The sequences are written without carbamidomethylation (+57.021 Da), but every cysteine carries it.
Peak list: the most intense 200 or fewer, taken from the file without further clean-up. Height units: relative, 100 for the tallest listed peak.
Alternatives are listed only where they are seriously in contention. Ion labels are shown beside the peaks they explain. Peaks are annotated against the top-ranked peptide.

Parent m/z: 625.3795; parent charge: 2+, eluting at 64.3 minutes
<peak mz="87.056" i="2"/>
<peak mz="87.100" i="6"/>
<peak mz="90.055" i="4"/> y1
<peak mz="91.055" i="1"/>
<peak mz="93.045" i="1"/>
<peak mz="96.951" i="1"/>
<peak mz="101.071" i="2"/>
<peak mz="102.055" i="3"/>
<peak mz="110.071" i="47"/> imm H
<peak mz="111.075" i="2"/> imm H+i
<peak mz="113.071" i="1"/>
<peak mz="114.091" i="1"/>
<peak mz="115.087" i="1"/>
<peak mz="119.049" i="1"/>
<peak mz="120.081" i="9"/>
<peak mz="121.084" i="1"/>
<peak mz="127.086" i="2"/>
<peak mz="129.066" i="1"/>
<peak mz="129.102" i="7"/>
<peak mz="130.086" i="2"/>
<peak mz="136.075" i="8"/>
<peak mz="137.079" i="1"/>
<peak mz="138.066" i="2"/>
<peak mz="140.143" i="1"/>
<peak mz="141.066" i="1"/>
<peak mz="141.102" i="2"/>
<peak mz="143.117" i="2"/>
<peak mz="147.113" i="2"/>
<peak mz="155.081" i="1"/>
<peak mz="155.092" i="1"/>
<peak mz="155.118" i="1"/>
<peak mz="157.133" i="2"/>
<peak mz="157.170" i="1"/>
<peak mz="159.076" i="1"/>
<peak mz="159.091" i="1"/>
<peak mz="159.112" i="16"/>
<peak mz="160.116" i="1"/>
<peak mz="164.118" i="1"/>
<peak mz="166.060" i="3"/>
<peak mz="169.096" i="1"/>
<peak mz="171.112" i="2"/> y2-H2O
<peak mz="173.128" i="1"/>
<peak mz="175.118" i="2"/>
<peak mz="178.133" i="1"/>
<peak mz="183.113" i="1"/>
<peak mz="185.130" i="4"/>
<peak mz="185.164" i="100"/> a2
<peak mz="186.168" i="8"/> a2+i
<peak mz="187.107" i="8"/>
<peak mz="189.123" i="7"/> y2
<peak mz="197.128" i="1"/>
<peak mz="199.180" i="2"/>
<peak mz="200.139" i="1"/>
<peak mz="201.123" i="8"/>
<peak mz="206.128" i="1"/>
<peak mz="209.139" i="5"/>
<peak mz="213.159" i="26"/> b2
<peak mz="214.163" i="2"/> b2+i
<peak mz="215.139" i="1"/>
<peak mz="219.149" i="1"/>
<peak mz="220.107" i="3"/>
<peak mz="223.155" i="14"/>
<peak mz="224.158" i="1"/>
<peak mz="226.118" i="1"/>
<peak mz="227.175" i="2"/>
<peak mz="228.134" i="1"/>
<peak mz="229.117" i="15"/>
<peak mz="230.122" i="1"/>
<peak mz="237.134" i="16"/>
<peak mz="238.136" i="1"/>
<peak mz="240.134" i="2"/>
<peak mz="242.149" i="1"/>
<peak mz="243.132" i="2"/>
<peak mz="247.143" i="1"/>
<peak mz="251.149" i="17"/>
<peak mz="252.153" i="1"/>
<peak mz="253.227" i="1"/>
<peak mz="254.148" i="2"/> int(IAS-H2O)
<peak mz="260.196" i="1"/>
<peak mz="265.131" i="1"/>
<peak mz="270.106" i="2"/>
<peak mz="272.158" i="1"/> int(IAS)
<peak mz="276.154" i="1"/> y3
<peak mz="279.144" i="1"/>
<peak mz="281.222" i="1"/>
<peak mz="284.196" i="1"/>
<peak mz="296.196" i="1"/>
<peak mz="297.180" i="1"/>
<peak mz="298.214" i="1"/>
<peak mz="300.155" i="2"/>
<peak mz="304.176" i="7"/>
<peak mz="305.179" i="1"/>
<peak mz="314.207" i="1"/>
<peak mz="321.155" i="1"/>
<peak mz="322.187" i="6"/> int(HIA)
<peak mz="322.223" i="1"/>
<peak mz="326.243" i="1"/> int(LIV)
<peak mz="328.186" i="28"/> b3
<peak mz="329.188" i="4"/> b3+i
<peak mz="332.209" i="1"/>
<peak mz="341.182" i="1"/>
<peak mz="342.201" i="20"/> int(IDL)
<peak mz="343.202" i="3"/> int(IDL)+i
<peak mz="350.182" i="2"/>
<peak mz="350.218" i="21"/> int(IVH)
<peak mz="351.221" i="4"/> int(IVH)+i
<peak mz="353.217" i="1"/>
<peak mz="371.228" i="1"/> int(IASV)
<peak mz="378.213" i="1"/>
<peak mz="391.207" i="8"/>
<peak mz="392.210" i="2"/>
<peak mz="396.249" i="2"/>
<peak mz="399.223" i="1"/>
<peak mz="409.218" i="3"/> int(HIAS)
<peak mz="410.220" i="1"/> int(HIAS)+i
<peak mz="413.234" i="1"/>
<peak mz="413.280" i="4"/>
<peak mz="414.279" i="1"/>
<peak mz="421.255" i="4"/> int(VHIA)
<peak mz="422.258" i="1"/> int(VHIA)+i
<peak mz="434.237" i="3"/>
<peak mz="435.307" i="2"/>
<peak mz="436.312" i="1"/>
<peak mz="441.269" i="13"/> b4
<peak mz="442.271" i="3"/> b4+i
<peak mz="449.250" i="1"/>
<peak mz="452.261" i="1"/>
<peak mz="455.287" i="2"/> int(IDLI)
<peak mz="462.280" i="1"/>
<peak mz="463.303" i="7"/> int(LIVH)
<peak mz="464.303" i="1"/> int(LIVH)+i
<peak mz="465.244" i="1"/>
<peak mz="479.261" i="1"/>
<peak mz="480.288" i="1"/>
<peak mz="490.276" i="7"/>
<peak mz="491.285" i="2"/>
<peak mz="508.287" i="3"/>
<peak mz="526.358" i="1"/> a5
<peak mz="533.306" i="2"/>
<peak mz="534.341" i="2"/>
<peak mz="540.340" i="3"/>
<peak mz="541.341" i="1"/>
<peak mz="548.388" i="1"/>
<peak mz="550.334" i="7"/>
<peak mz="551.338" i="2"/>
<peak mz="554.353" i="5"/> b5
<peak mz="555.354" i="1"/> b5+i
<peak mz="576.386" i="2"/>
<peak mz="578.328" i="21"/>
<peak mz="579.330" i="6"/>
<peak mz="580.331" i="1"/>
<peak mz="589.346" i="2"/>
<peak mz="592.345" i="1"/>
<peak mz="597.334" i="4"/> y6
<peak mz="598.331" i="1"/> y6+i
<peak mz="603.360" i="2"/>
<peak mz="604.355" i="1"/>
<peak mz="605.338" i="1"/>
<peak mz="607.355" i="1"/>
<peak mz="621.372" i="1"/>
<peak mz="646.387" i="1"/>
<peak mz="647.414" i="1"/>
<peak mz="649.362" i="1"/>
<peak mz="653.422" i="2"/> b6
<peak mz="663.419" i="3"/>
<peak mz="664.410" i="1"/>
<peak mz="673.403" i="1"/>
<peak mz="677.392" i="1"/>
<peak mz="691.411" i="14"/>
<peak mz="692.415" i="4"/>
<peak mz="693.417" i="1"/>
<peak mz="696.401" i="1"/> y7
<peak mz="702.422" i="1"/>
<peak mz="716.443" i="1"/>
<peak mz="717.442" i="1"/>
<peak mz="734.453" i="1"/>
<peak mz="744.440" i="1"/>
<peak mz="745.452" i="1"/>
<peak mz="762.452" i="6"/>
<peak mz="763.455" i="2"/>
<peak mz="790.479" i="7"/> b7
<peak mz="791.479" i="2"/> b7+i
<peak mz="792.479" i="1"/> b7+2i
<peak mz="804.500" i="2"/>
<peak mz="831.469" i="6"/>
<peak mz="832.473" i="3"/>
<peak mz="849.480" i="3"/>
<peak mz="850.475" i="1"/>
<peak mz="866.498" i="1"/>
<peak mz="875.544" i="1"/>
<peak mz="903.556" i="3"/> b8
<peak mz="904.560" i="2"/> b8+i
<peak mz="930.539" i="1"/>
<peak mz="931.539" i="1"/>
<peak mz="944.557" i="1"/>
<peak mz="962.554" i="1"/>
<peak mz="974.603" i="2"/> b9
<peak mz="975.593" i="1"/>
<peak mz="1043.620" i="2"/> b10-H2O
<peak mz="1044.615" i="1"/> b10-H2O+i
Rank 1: VIDLIVHIASVA, probability 99%
Formula: C58H100N14O16
Precursor mass error: +0.2 ppm
Intensity explained: 48%
Bond coverage: 10 of 11
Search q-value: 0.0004
Precursor neutral mass: 1248.744 Da
Stretches of unproven order: V1-I2

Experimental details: Digestion was done with trypsin. The technique used to fragment the peptides was HCD.